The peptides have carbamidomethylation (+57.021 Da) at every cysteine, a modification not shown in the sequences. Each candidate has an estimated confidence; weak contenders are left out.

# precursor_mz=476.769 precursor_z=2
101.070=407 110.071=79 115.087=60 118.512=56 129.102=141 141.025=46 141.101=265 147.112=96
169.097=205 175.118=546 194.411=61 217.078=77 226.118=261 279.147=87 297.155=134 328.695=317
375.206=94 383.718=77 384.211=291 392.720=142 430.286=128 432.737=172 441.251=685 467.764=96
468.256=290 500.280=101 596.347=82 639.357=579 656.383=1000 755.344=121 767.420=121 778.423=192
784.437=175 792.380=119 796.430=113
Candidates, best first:
#1 APQPEVRR	0.99
Mods: none
Monoisotopic mass: 951.5250 Da
Intensity explained: 83%
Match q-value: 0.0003
Protein: Retinoid isomerohydrolase (RPE65, Q16518)
Protein positions: 360-367
Protein's organism: Homo sapiens
Precursor neutral mass: 951.523 Da
Stretches of unproven order: P4-E5, V6-R7
Peaks accounted for:
656.383,y5+
441.251,y7++
639.357,y5-NH3+
175.118,y1+
101.070,Imm-Q
328.695,y5++
384.211,y6-NH3++
468.256,p-NH3++
141.101,a2+
226.118,PQ internal
169.097,b2+
778.423,b7+
784.437,y6+
432.737,y7-NH3++
392.720,y6++
297.155,b3+
430.286,y3+
767.420,y6-NH3+
467.764,p-H2O++
279.147,b3-H2O+
383.718,y6-H2O++

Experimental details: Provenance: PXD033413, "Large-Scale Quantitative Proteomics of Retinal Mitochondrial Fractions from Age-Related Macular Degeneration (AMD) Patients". Organism(s): Homo sapiens. Sample conditions: material: retinal pigment epithelium, organelle-enriched fraction; clinical group: no AMD (Minnesota Grading System stage 1). Peptides were produced with trypsin as the protease. The measurements were made on Orbitrap Fusion Lumos.